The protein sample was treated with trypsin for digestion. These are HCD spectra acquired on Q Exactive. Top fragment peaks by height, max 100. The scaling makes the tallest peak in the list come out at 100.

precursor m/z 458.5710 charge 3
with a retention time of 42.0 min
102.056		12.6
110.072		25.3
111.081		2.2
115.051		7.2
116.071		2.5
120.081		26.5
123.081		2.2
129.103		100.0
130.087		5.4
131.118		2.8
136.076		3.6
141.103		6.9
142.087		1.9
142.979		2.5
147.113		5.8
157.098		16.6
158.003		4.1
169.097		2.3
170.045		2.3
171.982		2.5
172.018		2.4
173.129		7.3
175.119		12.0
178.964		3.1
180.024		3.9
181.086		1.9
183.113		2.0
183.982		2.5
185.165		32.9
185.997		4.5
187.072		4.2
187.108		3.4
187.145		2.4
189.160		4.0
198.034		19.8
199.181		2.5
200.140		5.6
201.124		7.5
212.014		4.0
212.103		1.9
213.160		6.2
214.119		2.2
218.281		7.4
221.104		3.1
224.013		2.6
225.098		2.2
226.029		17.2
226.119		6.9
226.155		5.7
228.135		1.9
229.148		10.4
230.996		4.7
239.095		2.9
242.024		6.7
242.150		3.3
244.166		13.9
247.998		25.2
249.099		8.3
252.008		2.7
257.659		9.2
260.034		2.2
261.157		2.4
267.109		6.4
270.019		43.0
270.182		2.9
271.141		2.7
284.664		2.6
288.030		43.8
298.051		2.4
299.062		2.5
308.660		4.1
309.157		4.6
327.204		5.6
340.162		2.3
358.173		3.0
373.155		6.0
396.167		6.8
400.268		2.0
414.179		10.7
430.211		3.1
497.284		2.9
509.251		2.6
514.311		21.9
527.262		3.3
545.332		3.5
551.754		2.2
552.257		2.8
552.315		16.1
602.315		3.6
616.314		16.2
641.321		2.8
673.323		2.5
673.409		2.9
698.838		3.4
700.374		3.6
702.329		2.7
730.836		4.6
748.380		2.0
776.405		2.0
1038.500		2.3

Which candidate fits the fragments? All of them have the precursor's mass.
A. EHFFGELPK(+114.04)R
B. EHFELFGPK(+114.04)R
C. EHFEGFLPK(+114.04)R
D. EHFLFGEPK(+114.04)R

Answer: D
Matched fragment ions of the b and y series: 5 for A, 5 for B, 5 for C and 7 for D.

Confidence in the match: 0.99
Annotation: 102.056 = a_1, 110.072 = Imm-H, 120.081 = Imm-F, 175.119 = y_1, 249.099 = b_2-18, 257.659 = y_3^2, 267.109 = b_2, 396.167 = b_3-18, 414.179 = b_3, 497.284 = y_3-17, 509.251 = b_4-18, 514.311 = y_3, 527.262 = b_4, 700.374 = y_5